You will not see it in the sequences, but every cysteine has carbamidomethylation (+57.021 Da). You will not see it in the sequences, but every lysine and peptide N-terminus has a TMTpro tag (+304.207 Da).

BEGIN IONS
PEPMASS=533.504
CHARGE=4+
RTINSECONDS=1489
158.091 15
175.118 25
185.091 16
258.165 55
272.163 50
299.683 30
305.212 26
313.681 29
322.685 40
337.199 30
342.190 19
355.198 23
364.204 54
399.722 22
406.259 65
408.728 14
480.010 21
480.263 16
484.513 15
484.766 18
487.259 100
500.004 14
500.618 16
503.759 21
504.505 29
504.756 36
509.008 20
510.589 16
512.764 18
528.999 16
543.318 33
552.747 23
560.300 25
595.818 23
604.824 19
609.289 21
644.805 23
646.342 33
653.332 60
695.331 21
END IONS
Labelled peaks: {"487.26": "y5", "406.26": "b1", "653.33": "y7-H3PO4", "364.20": "b4-H2O++", "272.16": "b2++", "322.69": "b3++", "543.32": "b2", "313.68": "b3-H2O++", "305.21": "whole tag", "175.12": "y1", "644.81": "y13-H3PO4++", "552.75": "y11-H3PO4++", "399.72": "b5-H2O++", "695.33": "y14-H3PO4++", "609.29": "y12-H3PO4++", "509.01": "prec-H3PO4++++", "529.00": "prec-H2O++++", "158.09": "y1-NH3", "408.73": "b5++"}
Best candidate: THTTALAGRS(+79.97)PS(+79.97)PASGR
How sure: moderate
Other possibilities: THTT(+79.97)ALAGRSPS(+79.97)PASGR [very low]
Localization is not certain.
Species: Homo sapiens

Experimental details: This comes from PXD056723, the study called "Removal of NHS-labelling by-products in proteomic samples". Organisms in this study: Homo sapiens and Bos taurus. Sample details: strain: Expi293; material: cell line tryptic peptides; treatment: pooled quench conditions; extract: phosphopeptide enriched (Zr IMAC); pooled channels: Tris, hydroxylamine, methylamine quench. Proteolytic enzyme: trypsin. Spectra were acquired by HCD fragmentation; the instrument was Orbitrap Ascend.